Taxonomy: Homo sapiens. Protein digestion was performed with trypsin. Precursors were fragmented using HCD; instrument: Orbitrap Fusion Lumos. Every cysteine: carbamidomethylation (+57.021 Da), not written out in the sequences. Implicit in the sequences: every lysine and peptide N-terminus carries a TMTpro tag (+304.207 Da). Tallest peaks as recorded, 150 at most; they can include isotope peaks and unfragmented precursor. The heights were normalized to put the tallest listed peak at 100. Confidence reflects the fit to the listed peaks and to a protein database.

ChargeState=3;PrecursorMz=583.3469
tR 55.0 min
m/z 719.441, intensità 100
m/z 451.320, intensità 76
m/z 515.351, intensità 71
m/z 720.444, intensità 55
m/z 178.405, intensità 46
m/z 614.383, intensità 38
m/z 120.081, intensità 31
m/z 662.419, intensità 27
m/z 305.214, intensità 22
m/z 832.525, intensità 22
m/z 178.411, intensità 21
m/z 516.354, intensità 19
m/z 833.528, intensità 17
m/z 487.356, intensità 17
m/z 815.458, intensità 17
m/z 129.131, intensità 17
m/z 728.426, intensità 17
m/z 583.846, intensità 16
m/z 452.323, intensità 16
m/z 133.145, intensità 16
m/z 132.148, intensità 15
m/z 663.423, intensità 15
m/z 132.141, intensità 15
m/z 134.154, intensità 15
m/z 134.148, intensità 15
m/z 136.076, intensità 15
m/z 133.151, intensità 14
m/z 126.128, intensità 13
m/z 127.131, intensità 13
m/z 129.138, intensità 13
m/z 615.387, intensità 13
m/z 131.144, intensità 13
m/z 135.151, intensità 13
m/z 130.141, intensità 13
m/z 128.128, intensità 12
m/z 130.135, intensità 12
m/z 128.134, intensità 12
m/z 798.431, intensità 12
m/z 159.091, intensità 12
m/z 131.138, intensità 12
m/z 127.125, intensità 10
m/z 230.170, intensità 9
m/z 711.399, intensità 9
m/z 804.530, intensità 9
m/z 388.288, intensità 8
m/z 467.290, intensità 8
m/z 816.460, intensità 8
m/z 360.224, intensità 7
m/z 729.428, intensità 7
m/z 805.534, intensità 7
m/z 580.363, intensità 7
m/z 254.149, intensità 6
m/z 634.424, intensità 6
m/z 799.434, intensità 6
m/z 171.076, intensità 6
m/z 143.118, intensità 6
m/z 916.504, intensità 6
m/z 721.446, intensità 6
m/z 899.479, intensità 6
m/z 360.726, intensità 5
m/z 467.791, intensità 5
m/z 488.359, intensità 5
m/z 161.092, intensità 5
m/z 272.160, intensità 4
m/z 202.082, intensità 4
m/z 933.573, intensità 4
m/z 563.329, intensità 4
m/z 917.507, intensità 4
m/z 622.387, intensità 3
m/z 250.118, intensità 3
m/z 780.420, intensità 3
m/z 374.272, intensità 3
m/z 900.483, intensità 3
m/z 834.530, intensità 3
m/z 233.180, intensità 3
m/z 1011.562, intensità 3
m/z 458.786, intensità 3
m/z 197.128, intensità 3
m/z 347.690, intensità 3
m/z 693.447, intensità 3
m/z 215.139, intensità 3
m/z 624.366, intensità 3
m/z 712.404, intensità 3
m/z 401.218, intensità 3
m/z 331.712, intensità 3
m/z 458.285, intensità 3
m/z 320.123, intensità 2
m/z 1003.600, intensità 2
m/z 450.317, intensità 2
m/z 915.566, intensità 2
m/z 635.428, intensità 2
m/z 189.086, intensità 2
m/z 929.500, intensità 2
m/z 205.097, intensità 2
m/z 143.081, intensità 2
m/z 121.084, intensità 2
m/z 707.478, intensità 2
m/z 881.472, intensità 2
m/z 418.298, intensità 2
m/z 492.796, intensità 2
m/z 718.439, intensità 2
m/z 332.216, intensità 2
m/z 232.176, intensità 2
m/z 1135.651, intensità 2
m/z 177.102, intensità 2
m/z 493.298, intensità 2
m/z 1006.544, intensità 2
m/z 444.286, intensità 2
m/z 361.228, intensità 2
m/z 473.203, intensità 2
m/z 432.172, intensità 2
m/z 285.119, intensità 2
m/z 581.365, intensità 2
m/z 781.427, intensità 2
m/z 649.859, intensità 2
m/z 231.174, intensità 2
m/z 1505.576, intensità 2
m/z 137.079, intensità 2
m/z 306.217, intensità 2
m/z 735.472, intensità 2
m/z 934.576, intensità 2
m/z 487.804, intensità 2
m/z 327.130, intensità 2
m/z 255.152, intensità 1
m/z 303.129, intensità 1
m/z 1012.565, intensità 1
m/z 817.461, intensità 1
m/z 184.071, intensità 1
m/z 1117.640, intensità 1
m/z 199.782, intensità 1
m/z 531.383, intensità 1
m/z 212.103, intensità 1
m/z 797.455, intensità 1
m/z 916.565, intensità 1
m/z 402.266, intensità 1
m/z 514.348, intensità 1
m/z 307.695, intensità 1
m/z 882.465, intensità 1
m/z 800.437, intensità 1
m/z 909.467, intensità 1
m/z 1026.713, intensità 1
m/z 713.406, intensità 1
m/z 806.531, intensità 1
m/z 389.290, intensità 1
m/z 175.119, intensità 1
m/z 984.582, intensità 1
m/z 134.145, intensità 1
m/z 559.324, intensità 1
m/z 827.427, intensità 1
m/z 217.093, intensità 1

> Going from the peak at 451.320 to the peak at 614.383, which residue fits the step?
A gap of 163.063 fits tyrosine (Y), residue mass 163.063.

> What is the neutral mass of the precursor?
1747.019 Da. Working: subtract the proton mass 1.00728 from the m/z, then multiply by 3.

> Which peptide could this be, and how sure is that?
PIFGLTSNYK
Certainty: 0.99
Alternatives: none close

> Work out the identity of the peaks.
mz,ion
451.320,y1
614.383,y2
307.695,y2²⁺
728.426,y3
815.458,y4
916.504,y5
402.266,b1
515.351,b2
662.419,b3
719.441,b4
832.525,b5
933.573,b6
711.399,y3-NH3
797.455,y4-H2O
798.431,y4-NH3
899.479,y5-NH3
915.566,b6-H2O
374.272,a1
487.356,a2
634.424,a3
804.530,a5
161.092,int. TS-CO
171.076,int. TS-H2O
177.102,int. FG-CO
184.071,int. SN-H2O
189.086,int. TS
197.128,int. LT-H2O
202.082,int. SN
205.097,int. FG
215.139,int. LT
254.149,int. GLT-H2O
272.160,int. GLT
285.119,int. TSN-H2O
303.129,int. TSN
120.081,imm(F)
136.076,imm(Y)
305.214,cleaved tag
126.128,reporter ion
127.125,reporter ion
127.131,reporter ion
128.128,reporter ion
128.134,reporter ion
129.131,reporter ion
129.138,reporter ion
130.135,reporter ion
130.141,reporter ion
131.138,reporter ion
131.144,reporter ion
132.141,reporter ion
132.148,reporter ion
133.145,reporter ion
133.151,reporter ion
134.145,reporter ion
134.148,reporter ion
134.154,reporter ion
135.151,reporter ion
121.084,imm(F) M+1
137.079,imm(Y) M+1
255.152,int. GLT-H2O M+1
306.217,cleaved tag M+1
452.323,y1 M+1
488.359,a2 M+1
516.354,b2 M+1
615.387,y2 M+1
635.428,a3 M+1
663.423,b3 M+1
712.404,y3-NH3 M+1
713.406,y3-NH3 M+2
720.444,b4 M+1
721.446,b4 M+2
729.428,y3 M+1
799.434,y4-NH3 M+1
800.437,y4-NH3 M+2
805.534,a5 M+1
806.531,a5 M+2
816.460,y4 M+1
817.461,y4 M+2
833.528,b5 M+1
834.530,b5 M+2
900.483,y5-NH3 M+1
916.565,b6-H2O M+1
917.507,y5 M+1
934.576,b6 M+1

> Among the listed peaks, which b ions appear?
b1, b2, b3, b4, b5 and b6.

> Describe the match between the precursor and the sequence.
The calculated m/z equals 583.3461; accordingly, the error equals +1.3 ppm.

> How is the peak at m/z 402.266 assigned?
Peak at m/z 402.266, assigned b1: the first residue (P), charge 1+.

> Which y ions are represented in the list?
y1, y2, y3, y4 and y5.